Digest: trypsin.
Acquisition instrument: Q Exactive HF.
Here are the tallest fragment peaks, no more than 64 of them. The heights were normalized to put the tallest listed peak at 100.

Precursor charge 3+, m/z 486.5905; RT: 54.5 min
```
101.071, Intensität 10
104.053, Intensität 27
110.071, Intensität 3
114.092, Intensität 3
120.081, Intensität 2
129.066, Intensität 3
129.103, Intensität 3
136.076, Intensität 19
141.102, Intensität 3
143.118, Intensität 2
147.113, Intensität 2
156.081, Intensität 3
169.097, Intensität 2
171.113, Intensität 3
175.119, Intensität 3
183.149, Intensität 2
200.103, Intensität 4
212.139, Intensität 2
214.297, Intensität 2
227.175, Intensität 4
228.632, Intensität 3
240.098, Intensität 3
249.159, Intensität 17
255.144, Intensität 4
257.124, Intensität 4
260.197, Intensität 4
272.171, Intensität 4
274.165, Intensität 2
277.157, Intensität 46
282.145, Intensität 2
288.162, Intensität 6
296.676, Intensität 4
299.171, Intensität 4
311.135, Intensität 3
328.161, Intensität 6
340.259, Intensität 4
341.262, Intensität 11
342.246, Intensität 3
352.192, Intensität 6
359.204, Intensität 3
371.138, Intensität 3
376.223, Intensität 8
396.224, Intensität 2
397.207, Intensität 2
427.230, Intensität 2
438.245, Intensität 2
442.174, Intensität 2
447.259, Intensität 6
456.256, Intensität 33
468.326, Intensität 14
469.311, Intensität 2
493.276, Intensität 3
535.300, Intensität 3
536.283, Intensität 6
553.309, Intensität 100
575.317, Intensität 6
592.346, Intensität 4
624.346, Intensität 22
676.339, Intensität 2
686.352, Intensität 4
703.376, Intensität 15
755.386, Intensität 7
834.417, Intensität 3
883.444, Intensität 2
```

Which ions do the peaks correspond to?
175.119 is y1, 272.171 is y2, 359.204 is y3, 456.256 is y4, 228.632 is y4++, 553.309 is y5, 624.346 is y6, 755.386 is y7, 883.444 is y8, 277.157 is b2, 376.223 is b3, 447.259 is b4, 575.317 is b5, 703.376 is b6, 834.417 is b7, 255.144 is y2-NH3, 438.245 is y4-H2O, 535.300 is y5-H2O, 536.283 is y5-NH3, 686.352 is b6-NH3, 249.159 is a2, 141.102 is internal-AP-CO, 143.118 is internal-VA-CO, 169.097 is internal-AP, 171.113 is internal-VA, 200.103 is internal-AQ, 257.124 is internal-QQ, 282.145 is internal-PPS, 299.171 is internal-VAQ, 328.161 is internal-AQQ, 427.230 is internal-VAQQ, 101.071 is Imm-Q, 104.053 is Imm-M, 136.076 is Imm-Y

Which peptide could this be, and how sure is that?
LYVAQQMAPPSPR
Estimated confidence: 99%

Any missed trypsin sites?
None.

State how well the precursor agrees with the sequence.
theoretical_mz=486.5905; error=0.0 ppm.

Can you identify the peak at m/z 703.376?
The ion b6 accounts for m/z 703.376: the first 6 residues (LYVAQQ), charge 1+.

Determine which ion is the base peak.
m/z 553.309, ion y5, the last 5 residues (PPSPR), charge 1+.